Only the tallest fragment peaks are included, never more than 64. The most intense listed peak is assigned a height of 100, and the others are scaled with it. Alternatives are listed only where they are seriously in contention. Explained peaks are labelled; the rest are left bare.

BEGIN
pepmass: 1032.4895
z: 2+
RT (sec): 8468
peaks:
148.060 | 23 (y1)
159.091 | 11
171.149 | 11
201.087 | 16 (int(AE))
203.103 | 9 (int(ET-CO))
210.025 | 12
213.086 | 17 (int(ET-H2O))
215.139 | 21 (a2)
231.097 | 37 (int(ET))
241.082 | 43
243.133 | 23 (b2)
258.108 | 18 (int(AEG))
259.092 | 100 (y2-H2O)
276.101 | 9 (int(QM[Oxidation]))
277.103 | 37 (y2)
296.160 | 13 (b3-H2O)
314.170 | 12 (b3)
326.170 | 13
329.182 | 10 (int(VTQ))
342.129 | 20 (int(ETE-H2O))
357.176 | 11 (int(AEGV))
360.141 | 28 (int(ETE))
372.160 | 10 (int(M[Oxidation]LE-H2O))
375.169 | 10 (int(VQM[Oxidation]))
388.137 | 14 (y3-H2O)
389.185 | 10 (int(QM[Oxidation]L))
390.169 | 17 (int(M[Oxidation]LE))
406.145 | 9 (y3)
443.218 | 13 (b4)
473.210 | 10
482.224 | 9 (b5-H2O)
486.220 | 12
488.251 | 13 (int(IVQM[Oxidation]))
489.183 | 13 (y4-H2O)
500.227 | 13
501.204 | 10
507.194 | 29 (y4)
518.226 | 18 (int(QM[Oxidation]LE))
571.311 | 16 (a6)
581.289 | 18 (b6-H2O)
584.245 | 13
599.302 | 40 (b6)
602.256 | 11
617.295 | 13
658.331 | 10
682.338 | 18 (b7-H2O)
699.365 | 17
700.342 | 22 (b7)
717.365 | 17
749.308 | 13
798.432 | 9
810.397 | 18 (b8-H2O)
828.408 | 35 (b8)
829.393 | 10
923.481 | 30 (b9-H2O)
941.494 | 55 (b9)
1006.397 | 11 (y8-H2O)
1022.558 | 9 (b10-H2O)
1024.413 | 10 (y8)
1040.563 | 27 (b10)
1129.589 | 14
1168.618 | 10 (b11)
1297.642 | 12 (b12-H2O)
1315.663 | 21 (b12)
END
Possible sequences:
#1 EIAEGVTQIVQM[Oxidation]LETEEE [confident]
Mods: oxidation on M12; Molecular formula: C86H142N20O36S; Theoretical neutral mass: 2062.9616 Da; Error: +1.4 ppm; Share of listed intensity explained: 78%

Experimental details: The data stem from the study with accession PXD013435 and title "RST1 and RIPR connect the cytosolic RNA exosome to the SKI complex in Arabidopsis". This one is from Arabidopsis thaliana. Sample details: strain: Col-0; material: flower buds. The protein sample was treated with trypsin for digestion. The experiment used Q Exactive as its mass spectrometer.